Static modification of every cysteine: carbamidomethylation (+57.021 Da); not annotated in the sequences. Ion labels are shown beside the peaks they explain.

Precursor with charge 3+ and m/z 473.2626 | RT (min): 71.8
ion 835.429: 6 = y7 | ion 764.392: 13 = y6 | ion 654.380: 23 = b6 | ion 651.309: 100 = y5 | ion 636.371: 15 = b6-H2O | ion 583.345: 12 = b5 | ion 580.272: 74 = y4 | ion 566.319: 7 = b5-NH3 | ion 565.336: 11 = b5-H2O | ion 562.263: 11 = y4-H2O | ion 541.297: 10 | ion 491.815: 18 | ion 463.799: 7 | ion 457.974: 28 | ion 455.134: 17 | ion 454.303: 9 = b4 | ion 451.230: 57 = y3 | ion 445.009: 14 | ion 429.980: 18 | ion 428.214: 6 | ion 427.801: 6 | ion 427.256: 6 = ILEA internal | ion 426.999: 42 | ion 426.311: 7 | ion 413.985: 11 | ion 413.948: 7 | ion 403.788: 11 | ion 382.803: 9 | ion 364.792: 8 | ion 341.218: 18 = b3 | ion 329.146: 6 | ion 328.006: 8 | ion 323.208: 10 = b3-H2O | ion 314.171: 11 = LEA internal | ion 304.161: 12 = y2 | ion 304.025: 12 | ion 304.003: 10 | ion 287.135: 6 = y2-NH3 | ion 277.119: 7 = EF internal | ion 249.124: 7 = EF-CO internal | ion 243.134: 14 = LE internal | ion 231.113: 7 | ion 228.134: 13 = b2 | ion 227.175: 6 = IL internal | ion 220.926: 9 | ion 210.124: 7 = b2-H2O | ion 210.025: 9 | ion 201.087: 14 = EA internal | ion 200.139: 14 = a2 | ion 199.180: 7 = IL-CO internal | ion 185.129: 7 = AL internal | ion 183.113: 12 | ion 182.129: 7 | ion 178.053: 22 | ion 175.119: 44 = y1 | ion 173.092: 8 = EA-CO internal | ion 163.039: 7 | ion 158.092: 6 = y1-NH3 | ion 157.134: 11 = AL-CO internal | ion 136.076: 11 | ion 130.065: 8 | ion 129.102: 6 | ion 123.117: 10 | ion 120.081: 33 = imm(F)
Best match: QVILEALAEFER - 0.99
Modified residues: none
Elemental formula: C64H104N16O20
Calculated mass: 1416.7613 Da
Mass error: +3.3 ppm
Share of listed intensity explained: 63%
Backbone bonds with an ion: 10 of 11
Taxon: Homo sapiens
Order not fixed by the main ion series: Q1-V2

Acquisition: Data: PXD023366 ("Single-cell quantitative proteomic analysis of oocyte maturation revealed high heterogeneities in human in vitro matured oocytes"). Organism: Homo sapiens. Conditions of this sample: material: oocyte (single cell); time: germinal vesicle stage; treatment: none (immature). Proteins were cut into peptides with trypsin. The fragmentation method was HCD, and the measurements were made on Q Exactive HF.